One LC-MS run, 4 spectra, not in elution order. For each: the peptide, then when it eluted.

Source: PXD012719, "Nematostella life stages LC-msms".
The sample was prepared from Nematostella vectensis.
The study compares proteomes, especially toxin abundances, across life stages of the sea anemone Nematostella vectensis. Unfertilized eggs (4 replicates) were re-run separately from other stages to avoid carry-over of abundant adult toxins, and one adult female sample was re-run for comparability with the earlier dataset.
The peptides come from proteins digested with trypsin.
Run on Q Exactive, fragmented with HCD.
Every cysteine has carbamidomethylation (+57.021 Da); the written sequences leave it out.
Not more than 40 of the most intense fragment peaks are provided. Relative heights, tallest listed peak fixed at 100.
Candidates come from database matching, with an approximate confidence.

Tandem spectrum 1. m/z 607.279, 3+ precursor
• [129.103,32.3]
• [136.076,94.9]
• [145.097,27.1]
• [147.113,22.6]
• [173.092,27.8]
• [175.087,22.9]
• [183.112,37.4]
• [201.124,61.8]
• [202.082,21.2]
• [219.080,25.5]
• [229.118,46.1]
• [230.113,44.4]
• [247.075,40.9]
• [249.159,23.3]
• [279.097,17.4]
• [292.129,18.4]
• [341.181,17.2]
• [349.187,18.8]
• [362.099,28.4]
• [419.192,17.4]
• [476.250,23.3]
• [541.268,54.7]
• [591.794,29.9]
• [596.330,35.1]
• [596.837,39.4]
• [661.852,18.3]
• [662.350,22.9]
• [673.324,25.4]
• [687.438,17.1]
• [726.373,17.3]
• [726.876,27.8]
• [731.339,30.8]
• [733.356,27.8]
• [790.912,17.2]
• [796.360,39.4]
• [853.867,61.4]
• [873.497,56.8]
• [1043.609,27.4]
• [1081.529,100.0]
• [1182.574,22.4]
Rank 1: IDMDYTPDKQYTW[Oxidation]K - 90%
Interpreted peaks:
147.113  y1
349.187  y2
1081.529  y8
541.268  y8++
1182.574  y9
591.794  y9++
673.324  y10++
796.360  y12++
853.867  y13++
229.118  b2
129.103  y1-H2O
201.124  a2
219.080  internal DM-CO
247.075  internal DM
279.097  internal DY
292.129  internal QY
341.181  internal PDK
362.099  internal DMD
733.356  internal PDKQYT
136.076  immonium Y
Eluted at 76.3 min

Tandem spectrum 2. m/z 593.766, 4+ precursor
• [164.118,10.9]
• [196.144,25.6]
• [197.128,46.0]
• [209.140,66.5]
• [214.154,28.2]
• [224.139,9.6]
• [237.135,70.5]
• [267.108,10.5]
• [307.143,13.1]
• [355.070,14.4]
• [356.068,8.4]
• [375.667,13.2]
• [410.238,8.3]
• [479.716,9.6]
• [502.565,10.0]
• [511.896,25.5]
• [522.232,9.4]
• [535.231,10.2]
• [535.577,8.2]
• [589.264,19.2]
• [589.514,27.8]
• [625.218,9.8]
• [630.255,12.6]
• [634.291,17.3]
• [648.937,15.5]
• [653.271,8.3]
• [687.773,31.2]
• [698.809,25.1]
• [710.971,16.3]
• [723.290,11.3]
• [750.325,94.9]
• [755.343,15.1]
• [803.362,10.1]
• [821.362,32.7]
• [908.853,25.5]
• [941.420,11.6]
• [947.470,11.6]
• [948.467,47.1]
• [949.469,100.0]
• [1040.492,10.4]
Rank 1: QISVKPNCAN[Deamidated]GDEHAPMNTCK - 98%
Interpreted peaks:
307.143  y2
522.232  y4
653.271  y5
750.325  y6
375.667  y6++
821.362  y7
479.716  y8++
630.255  y11++
687.773  y12++
723.290  y13++
908.853  y16++
648.937  y17+++
710.971  y19+++
535.231  y9-H2O++
224.139  b2-H2O
410.238  b4-H2O
634.291  b12-H2O++
698.809  b13-H2O++
214.154  a2
589.264  p-H2O++++
589.514  p-NH3++++
267.108  internal EH
Eluted at 50.1 min

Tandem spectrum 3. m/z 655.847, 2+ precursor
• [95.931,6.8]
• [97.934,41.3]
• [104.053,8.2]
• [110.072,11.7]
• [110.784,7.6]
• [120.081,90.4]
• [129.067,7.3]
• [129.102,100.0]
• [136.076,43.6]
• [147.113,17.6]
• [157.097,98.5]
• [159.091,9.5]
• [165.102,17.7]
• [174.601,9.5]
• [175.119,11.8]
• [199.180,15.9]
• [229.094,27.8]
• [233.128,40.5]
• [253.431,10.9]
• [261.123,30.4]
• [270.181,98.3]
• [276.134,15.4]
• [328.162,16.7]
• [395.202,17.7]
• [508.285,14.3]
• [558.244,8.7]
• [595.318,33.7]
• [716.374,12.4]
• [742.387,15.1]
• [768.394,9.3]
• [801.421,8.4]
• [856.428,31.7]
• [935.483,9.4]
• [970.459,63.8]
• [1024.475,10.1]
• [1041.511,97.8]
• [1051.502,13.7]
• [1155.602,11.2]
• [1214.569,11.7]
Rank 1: [Carbamyl]-LIANNFSLGYR - 85%
Interpreted peaks:
175.119  y1
395.202  y3
508.285  y4
595.318  y5
742.387  y6
856.428  y7
970.459  y8
1041.511  y9
157.097  b1
270.181  b2
716.374  b6
1024.475  y9-NH3
129.102  a1
229.094  internal NN
120.081  immonium F
136.076  immonium Y
Eluted at 126.0 min

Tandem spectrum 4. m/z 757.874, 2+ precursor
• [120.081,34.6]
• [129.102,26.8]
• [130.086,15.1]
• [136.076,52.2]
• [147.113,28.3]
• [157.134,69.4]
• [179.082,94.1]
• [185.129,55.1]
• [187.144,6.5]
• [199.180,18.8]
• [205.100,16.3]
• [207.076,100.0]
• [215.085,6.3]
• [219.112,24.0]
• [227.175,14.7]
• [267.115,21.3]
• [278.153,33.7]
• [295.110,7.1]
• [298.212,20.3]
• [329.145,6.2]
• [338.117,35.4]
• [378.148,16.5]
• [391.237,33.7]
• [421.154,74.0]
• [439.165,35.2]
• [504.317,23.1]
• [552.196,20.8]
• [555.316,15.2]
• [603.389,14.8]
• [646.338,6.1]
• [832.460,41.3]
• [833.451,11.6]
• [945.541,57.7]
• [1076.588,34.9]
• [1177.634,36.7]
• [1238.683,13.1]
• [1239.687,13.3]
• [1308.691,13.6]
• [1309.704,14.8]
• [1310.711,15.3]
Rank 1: [Carbamyl]-YMTMLNDVLLMK - 90%
Interpreted peaks:
147.113  y1
278.153  y2
391.237  y3
504.317  y4
603.389  y5
832.460  y7
945.541  y8
1076.588  y9
1177.634  y10
207.076  b1
338.117  b2
439.165  b3
129.102  y1-H2O
130.086  y1-NH3
421.154  b3-H2O
552.196  b4-H2O
179.082  a1
199.180  internal LL-CO
227.175  internal LL
329.145  internal NDV
136.076  immonium Y
Eluted at 171.5 min